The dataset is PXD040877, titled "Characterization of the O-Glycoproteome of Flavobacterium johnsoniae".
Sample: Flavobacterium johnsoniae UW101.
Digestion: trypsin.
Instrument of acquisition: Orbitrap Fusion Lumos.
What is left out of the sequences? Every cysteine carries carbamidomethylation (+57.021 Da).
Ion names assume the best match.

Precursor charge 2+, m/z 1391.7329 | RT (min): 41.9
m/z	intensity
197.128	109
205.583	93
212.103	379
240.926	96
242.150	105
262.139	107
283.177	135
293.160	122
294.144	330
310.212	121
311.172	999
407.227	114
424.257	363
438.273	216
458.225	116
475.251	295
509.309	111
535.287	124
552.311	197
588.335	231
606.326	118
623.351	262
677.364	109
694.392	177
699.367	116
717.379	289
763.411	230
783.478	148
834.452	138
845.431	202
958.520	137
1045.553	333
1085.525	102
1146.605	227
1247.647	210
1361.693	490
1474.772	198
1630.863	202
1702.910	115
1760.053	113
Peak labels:
* 262.139 = y2
* 475.251 = y5
* 588.335 = y6
* 717.379 = y7
* 845.431 = y8
* 958.520 = y9
* 1045.553 = y10
* 1146.605 = y11
* 1247.647 = y12
* 1361.693 = y13
* 1474.772 = y14
* 1630.863 = y16
* 212.103 = b2
* 311.172 = b3
* 424.257 = b4
* 552.311 = b5
* 623.351 = b6
* 694.392 = b7
* 458.225 = y5-NH3
* 699.367 = y7-H2O
* 293.160 = b3-H2O
* 294.144 = b3-NH3
* 407.227 = b4-NH3
* 535.287 = b5-NH3
* 606.326 = b6-NH3
* 677.364 = b7-NH3
* 763.411 = b8-H2O
* 834.452 = b9-H2O
* 283.177 = a3
* 197.128 = internal-PV
* 242.150 = internal-IQ
* 310.212 = internal-PVI
* 438.273 = internal-PVIQ
* 509.309 = internal-PVIQA
Top hit: NPVIQAASATQAGVINTTSLQELGGVDK - very strong, 99%
Modifications: none | Chemical formula: C118H200N34O43 | Calculated mass: 2781.4509 Da | Error: +0.1 ppm | Bonds covered: 18 of 27 | Organism: Flavobacterium johnsoniae | Precursor neutral mass: 2781.451 Da | Order taken from the database: N1-P2, S8-A12, G13-V14, G24-V26, D27-K28